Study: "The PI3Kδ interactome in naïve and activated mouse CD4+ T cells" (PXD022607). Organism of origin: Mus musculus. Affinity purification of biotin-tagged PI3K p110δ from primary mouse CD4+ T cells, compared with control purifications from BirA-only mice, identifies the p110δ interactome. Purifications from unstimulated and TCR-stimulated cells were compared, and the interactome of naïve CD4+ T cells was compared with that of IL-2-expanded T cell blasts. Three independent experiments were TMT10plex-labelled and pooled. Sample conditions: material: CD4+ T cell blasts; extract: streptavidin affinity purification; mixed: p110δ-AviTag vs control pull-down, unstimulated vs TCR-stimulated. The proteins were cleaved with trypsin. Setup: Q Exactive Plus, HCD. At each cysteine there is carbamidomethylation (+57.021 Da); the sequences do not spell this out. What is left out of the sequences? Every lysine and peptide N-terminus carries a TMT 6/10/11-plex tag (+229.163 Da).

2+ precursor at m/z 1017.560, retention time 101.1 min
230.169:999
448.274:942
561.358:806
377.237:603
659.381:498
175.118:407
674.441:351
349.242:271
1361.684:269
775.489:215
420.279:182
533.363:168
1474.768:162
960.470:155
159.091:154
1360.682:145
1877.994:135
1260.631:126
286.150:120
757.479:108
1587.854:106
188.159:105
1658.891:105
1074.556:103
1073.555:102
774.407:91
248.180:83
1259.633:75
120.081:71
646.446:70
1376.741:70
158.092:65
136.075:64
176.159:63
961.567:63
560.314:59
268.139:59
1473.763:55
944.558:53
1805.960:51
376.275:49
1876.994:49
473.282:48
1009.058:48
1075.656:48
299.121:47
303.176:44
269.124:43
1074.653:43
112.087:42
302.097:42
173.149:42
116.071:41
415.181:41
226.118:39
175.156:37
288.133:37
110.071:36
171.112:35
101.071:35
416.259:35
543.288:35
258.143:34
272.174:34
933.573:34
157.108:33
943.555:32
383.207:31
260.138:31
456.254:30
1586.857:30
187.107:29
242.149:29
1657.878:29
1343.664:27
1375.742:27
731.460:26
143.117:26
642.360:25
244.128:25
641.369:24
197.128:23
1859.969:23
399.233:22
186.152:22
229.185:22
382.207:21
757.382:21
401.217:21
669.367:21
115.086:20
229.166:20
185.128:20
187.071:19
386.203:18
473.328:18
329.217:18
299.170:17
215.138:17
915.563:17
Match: FALITWIGEDVSGLQR
How sure: confident, 99%
Mods: only the fixed ones
Elemental formula: C91[13C]4H149N22[15N]O26
Calculated mass: 2033.1149 Da
Share of listed intensity explained: 79%
Protein: Coactosin-like protein (Cotl1, Q9CQI6)
Residues: 76-91
Measured neutral mass: 2033.105 Da
Matched peaks:
| m/z | ion |
|---|---|
| 230.169 | whole tag |
| 448.274 | b2 |
| 561.358 | b3 |
| 377.237 | b1 |
| 659.381 | y6 |
| 175.118 | y1 |
| 674.441 | b4 |
| 349.242 | a1 |
| 775.489 | b5 |
| 420.279 | a2 |
| 533.363 | a3 |
| 960.470 | y9 |
| 159.091 | immonium W |
| 1360.682 | y12 |
| 286.150 | y2-NH3 |
| 757.479 | b5-H2O |
| 1074.556 | y10 M+1 |
| 1073.555 | y10 |
| 774.407 | y7 |
| 1259.633 | y11 |
| 120.081 | immonium F |
| 646.446 | a4 |
| 158.092 | y1-NH3 |
| 961.567 | b6 |
| 560.314 | y5 |
| 1473.763 | y13 |
| 473.282 | y4 |
| 1075.656 | b7 M+1 |
| 303.176 | y2 |
| 1074.653 | b7 |
| 112.087 | immonium R-NH3 |
| 302.097 | internal GED |
| 415.181 | internal IGED |
| 226.118 | internal VSG-H2O |
| 288.133 | internal TW |
| 171.112 | internal IG |
| 101.071 | immonium Q |
| 416.259 | y3 |
| 543.288 | y5-NH3 |
| 258.143 | internal SGL |
| 933.573 | a6 |
| 157.108 | y1-H2O |
| 943.555 | b6-H2O |
| 383.207 | internal ITW-H2O |
| 260.138 | internal TW-CO |
| 456.254 | y4-NH3 |
| 1586.857 | y14 |
| 187.107 | internal VS |
| 242.149 | internal LQ |
| 1657.878 | y15 |
| 1343.664 | y12-NH3 |
| 1375.742 | b10 |
| 143.117 | internal IG-CO |
| 642.360 | y6-NH3 |
| 244.128 | internal VSG |
| 641.369 | y6-H2O |
| 197.128 | internal IT-H2O |
| 399.233 | y3-NH3 |
| 757.382 | y7-NH3 |
| 401.217 | internal ITW |
| 185.128 | internal AL |
| 187.071 | internal GE |
| 386.203 | internal SGLQ |
| 299.170 | internal GLQ |
| 215.138 | internal IT |